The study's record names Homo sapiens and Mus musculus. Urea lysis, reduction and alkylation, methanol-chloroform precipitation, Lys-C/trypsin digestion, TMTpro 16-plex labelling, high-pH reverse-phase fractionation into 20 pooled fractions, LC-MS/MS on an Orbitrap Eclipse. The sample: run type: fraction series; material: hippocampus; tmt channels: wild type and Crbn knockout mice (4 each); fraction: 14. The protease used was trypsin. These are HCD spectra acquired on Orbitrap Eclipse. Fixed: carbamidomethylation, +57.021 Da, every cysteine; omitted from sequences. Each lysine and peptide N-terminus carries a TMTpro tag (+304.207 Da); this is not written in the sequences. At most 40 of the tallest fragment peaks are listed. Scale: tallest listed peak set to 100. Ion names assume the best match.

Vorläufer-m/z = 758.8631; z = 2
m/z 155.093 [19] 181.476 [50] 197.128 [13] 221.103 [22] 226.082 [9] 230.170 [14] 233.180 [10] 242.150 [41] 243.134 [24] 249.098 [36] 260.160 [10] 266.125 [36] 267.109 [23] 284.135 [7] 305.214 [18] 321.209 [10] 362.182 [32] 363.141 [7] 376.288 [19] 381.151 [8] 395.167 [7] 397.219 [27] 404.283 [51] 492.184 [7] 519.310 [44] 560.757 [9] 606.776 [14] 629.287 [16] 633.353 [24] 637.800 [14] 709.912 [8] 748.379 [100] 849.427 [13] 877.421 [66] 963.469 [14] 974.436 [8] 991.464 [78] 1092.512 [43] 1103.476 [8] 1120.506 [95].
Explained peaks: 748.38: b4 | 1120.51: b7 | 991.46: b6 | 877.42: b5 | 404.28: b1 | 519.31: b2 | 1092.51: a7 | 242.15: y2-H2O | 266.13: internal-HQ | 249.10: internal-EH-H2O | 397.22: y3 | 243.13: y2-NH3 | 633.35: b3 | 267.11: internal-EH | 376.29: a1 | 305.21: intact tag | 629.29: b8 2+ | 963.47: a6 | 849.43: a5 | 260.16: y2 | 381.15: internal-NEH | 1103.48: b7-NH3 | 974.44: b6-NH3 | 395.17: internal-EHQ | 363.14: internal-NEH-H2O
Peptide call: VDNDENEHQL
Confidence: 99%
Lower-ranked matches: none
Formula: C56[13C]7H98N16[15N]2O25
Calculated mass: 1515.7126 Da
Observed mass: 1515.712 Da
Termini: one end was not made by the enzyme